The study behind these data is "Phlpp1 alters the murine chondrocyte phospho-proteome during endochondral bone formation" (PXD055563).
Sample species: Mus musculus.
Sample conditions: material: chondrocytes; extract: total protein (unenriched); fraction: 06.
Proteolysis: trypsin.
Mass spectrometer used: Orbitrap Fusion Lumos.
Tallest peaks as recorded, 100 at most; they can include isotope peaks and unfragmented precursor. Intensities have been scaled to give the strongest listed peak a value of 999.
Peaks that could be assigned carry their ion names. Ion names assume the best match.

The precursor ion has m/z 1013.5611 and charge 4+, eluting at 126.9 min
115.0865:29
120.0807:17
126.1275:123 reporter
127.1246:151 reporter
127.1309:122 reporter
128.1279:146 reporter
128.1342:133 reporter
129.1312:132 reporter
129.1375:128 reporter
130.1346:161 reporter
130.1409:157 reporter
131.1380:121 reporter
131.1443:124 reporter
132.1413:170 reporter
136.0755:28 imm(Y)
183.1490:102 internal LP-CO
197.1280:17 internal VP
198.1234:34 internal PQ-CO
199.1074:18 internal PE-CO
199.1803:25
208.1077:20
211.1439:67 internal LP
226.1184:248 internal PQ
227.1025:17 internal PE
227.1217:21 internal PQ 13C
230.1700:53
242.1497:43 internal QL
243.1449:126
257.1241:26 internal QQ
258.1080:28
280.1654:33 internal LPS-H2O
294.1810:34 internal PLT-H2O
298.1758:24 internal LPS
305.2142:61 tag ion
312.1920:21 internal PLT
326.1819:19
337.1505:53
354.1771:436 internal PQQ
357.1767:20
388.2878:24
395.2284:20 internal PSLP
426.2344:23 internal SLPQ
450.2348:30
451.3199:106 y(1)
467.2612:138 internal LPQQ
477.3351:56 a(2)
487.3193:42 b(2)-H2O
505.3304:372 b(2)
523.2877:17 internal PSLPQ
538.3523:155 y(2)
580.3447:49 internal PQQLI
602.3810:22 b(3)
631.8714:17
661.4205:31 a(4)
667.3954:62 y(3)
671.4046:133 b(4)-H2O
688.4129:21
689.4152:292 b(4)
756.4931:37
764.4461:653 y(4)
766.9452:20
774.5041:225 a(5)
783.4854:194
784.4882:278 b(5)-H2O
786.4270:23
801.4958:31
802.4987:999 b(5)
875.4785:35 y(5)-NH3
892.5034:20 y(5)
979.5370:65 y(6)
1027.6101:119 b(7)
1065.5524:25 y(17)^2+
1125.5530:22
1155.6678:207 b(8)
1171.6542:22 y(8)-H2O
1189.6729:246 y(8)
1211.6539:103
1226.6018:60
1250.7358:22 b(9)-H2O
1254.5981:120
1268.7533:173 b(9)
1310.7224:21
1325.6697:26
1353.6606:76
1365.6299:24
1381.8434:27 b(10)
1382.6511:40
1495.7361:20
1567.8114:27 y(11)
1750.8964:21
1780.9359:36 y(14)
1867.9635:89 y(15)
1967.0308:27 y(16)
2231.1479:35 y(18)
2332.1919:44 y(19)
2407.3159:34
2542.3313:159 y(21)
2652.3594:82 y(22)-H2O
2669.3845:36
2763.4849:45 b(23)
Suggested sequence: (tmtpro)-SLPSLPQQLIQPLTTYVSGGVQEVPLSQPESK(tmtpro) and a sodium ion in place of a proton (+21.982 Da), position not fixed by the fragments - strong, 90%
Protein: Collagen alpha-3(VI) chain (Col6a3, E9PWQ3)
Observed mass: 4050.215 Da